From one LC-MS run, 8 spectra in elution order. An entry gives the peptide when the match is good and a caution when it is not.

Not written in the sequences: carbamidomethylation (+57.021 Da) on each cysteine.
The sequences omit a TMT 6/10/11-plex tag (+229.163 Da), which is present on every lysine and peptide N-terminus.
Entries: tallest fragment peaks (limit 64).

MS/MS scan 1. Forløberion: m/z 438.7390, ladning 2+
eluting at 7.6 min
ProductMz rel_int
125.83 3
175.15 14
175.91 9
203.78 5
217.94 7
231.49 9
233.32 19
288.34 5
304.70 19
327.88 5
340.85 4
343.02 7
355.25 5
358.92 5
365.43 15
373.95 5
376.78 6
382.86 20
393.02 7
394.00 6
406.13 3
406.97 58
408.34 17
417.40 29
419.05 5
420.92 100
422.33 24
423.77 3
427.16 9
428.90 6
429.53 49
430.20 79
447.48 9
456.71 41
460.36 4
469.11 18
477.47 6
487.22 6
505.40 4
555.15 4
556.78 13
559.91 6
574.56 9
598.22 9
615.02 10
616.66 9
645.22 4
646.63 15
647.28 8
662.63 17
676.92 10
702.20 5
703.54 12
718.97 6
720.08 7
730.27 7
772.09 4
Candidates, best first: no peptide assigned

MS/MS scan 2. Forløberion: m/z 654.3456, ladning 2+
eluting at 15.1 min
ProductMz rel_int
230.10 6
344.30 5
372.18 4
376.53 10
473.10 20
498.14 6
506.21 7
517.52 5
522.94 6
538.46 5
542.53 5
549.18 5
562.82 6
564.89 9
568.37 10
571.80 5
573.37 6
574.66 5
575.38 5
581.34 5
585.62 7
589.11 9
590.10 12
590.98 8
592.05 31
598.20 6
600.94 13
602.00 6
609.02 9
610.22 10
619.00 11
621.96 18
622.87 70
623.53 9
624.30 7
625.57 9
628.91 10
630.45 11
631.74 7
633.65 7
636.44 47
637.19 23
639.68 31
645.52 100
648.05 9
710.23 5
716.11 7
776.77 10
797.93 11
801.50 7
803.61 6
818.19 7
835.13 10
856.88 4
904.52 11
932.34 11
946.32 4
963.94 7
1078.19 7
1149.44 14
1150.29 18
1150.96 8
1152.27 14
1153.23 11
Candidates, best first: no peptide assigned

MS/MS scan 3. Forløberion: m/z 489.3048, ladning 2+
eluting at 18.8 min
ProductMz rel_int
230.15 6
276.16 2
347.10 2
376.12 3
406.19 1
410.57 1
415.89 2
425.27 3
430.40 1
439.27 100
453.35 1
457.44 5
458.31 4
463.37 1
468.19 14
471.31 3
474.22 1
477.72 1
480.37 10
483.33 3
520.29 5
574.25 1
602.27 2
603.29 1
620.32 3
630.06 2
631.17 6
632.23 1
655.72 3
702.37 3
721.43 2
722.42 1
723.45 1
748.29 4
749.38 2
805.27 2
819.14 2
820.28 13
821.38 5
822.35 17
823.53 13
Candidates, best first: none found

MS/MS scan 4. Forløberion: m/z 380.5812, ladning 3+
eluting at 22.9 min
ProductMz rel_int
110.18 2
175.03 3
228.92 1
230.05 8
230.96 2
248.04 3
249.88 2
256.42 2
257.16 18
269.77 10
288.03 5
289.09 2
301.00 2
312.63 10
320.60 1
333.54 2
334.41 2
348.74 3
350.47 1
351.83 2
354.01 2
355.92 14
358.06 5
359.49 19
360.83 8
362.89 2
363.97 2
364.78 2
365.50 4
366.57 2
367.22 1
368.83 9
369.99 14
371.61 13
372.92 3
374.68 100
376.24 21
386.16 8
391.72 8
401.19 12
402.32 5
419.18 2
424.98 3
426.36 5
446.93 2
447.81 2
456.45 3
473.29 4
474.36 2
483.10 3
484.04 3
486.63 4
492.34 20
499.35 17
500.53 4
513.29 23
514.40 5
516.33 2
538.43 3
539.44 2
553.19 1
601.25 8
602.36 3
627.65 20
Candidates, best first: none found

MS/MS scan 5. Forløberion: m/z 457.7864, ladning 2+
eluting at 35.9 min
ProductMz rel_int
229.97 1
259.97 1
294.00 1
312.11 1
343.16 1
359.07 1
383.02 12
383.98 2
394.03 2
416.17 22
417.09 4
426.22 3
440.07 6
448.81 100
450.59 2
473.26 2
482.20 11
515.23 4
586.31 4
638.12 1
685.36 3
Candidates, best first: not identified

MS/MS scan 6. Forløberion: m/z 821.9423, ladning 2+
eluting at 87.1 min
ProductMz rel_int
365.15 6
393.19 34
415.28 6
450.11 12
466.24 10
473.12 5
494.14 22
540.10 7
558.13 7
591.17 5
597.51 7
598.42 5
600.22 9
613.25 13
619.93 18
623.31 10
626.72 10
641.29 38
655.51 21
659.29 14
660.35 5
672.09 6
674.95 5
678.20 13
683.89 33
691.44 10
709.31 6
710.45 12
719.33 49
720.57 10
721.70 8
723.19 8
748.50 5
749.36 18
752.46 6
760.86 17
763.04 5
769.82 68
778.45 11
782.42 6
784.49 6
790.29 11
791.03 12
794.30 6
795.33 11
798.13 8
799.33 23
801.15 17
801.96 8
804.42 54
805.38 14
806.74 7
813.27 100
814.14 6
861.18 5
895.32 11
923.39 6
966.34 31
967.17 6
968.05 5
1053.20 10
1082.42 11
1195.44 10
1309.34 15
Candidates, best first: none found

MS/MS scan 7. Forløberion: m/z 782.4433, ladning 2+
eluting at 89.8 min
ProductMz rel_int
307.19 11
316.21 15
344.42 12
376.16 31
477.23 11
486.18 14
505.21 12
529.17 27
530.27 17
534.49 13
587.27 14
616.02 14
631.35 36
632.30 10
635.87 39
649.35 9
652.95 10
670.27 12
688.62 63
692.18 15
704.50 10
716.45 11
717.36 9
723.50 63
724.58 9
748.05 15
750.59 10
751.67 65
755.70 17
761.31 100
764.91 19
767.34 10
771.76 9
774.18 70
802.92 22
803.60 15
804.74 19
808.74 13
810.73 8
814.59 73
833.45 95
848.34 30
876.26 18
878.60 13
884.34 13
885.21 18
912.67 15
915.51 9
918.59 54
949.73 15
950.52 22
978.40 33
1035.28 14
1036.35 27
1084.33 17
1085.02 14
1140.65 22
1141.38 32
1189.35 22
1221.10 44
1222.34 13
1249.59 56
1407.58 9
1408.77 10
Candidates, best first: no reliable match

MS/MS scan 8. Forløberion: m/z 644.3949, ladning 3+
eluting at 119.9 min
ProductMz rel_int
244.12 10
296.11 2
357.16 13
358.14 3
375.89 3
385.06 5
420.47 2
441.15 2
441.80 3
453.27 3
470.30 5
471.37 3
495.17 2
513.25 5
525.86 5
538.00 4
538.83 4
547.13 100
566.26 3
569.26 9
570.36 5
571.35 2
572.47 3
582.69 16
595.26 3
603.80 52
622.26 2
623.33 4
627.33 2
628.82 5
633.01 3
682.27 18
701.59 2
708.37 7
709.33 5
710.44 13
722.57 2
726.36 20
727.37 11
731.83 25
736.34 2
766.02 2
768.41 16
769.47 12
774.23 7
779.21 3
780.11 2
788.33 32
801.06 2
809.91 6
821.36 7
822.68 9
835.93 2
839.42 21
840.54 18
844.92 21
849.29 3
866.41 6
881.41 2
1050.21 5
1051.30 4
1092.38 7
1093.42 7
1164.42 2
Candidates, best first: no reliable match

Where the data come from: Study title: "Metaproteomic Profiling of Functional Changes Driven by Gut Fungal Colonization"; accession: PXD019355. The sample was prepared from Mus musculus. Conditions of this sample: material: jejunal tissue. Cleaved with trypsin. Data were collected with CID fragmentation on Orbitrap Fusion Lumos. Fragment masses are of low resolution, good to about 0.5 m/z.